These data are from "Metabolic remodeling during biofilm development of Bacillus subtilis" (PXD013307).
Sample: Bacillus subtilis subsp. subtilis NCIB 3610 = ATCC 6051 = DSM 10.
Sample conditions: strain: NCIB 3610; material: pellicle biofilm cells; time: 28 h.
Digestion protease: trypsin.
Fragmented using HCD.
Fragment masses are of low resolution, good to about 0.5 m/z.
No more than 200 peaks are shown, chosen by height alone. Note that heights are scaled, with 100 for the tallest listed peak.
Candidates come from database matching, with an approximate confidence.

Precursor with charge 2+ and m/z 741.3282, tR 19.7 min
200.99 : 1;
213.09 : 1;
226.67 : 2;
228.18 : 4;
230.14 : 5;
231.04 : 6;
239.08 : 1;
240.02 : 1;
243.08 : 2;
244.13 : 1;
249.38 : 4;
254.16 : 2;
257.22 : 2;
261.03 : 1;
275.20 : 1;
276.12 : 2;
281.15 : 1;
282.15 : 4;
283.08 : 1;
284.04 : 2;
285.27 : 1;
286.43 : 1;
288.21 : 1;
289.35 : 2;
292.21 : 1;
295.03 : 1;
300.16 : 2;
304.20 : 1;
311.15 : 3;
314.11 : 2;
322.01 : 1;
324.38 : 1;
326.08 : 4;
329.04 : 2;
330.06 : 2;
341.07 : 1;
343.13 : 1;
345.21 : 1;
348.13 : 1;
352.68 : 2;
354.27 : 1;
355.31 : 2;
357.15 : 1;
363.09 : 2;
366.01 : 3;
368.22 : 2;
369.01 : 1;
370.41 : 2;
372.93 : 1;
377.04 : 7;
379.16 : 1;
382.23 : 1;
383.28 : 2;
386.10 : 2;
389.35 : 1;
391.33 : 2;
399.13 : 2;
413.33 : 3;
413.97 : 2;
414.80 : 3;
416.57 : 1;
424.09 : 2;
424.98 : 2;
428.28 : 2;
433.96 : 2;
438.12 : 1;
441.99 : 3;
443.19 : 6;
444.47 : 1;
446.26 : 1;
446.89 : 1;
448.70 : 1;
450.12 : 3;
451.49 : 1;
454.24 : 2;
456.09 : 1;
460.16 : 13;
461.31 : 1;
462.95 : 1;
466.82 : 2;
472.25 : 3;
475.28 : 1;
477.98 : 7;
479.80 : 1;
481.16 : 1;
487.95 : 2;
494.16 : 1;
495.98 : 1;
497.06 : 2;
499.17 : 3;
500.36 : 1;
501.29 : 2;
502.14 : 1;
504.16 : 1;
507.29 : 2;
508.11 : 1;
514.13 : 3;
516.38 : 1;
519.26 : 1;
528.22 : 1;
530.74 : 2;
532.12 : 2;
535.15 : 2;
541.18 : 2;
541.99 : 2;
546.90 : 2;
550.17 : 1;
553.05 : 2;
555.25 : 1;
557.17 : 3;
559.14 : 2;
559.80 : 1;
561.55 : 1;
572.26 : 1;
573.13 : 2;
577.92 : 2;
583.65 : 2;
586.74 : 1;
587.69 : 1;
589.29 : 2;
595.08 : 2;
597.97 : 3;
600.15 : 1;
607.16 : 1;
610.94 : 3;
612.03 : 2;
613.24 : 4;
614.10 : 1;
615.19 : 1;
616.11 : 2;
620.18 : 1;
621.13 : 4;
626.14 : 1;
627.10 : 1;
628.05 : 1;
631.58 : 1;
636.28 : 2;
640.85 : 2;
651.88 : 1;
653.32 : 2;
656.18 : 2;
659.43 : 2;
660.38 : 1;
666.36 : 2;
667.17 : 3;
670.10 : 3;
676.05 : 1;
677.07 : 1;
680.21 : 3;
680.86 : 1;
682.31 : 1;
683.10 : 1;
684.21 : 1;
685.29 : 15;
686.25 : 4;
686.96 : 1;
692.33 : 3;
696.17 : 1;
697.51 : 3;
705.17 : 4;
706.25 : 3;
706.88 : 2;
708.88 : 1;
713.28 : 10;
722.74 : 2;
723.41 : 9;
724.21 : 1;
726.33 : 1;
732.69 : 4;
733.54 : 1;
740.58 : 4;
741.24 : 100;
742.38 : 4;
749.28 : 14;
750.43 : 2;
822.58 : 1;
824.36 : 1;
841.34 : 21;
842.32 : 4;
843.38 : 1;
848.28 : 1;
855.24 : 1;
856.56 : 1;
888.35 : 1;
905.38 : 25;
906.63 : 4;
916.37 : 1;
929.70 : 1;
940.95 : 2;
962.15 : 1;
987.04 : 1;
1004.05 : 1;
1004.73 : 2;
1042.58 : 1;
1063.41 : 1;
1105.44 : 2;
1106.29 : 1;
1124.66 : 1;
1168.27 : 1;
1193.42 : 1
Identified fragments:
ion	m/z
y5	621.13
y6 +A	692.33
y7 +G	749.28
y9 +GV	905.38
y11 +TV	1105.44
b2 +DN	230.14
b3 +M[+15.9949]	377.04
b4 +T	477.98
b12	1193.42
b2-17	213.09
b4-18	460.16
b5-18	559.14
a4	450.12
b4-18 iso1	461.31
y7 iso1	750.43
y11 iso1	1106.29
Top candidate: DNM[+15.9949]TVGVGAGQM[+15.9949]NR
Assignment confidence: 99%
Modifications: oxidation on M3 and oxidation on M12
Formula: C56H96N20O23S2
Error: +1.3 ppm
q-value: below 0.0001
From protein: Bifunctional purine biosynthesis protein PurH (purH, P12048)
Protein positions: 423-436
Precursor neutral mass: 1480.642 Da